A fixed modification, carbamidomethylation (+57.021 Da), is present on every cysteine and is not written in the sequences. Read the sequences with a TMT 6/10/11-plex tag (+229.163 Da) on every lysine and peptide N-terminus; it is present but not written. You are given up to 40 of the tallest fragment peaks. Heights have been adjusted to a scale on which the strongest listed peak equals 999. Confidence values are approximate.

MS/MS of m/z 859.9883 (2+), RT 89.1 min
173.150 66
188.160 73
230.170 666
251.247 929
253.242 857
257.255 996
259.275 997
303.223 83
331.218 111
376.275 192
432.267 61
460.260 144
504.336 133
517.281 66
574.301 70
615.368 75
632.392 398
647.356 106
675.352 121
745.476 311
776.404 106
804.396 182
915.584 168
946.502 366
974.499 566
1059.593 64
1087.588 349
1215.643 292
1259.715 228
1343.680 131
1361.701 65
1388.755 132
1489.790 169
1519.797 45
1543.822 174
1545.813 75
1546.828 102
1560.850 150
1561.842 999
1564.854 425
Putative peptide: TEGGTEGIIQQK 99%
Elemental formula: C68[13C]8H129N17[15N]2O25
Error: +0.3 ppm
Share of listed intensity explained: 44%
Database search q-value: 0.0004
Protein: SCO-spondin (MGAL_10B040589, A0A8B6DPQ0)
Position in protein: 211-222
Residues whose order the peaks leave open: G7-I8
Annotation:
173.150 66 none
188.160 73 none
230.170 666 cleaved tag
251.247 929 none
253.242 857 none
257.255 996 none
259.275 997 none
303.223 83 a1
331.218 111 b1
376.275 192 y1
432.267 61 a2
460.260 144 b2
504.336 133 y2
517.281 66 b3
574.301 70 b4
615.368 75 y3-NH3
632.392 398 y3
647.356 106 a5
675.352 121 b5
745.476 311 y4
776.404 106 a6
804.396 182 b6
915.584 168 y6
946.502 366 a8
974.499 566 b8
1059.593 64 a9
1087.588 349 b9
1215.643 292 b10
1259.715 228 y10
1343.680 131 none
1361.701 65 none
1388.755 132 y11
1489.790 169 none
1519.797 45 none
1543.822 174 none
1545.813 75 none
1546.828 102 none
1560.850 150 none
1561.842 999 none
1564.854 425 none

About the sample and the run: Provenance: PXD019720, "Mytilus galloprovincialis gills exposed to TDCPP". Sample origin: Mytilus galloprovincialis. The sample: run type: fraction series; material: gills; mixed conditions: control, solvent control (acetone) and TDCPP 10 µg/L at 7 and 28 days; extract: high pH reversed-phase peptide fraction; fraction: fraction 3. Digested with trypsin. Data acquired on LTQ Orbitrap Elite.